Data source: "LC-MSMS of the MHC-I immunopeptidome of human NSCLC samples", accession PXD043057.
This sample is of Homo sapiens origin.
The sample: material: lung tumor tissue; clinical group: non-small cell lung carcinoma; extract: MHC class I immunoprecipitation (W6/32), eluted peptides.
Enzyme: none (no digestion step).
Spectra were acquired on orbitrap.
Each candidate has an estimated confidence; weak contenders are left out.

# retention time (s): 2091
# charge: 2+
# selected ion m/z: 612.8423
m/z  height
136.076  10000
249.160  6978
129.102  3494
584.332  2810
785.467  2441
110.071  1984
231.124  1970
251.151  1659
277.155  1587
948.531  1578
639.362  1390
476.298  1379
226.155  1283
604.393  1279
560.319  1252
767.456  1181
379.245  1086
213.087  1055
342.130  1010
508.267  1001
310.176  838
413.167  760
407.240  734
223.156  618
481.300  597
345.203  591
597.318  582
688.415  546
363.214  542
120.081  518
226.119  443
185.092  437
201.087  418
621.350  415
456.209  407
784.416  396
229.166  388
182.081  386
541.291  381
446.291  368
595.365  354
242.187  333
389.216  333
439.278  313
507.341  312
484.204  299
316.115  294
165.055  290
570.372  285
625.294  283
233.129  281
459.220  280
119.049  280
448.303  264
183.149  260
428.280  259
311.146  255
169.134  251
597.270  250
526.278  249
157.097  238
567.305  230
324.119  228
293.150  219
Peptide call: YIYPKHLKY
Est. probability: 0.99
Formula: C62H89N13O13; Monoisotopic mass: 1223.6703 Da; Share of listed intensity explained: 59%; Protein match: Dedicator of cytokinesis protein 10 (DOCK10, Q96BY6); Residues: 676-684; Species: Homo sapiens; Residues the ladder does not order: Y1-I2, H6-L7
Annotated peaks: {"y1+": 182.081, "y2+": 310.176, "y4+": 560.319, "y5+": 688.415, "y6+": 785.467, "y7+": 948.531, "b2+": 277.155, "y2-NH3+": 293.150, "b6-H2O+": 784.416, "a2+": 249.160, "int HL-CO": 223.156, "int PK": 226.155, "int LK": 242.187, "int HL": 251.151, "int PKH": 363.214, "int KHL": 379.245, "int YPK": 389.216, "int PKHL": 476.298, "int KHLK": 507.341, "int YPKH": 526.278, "int PKHLK": 604.393, "imm. H": 110.071, "imm. Y": 136.076}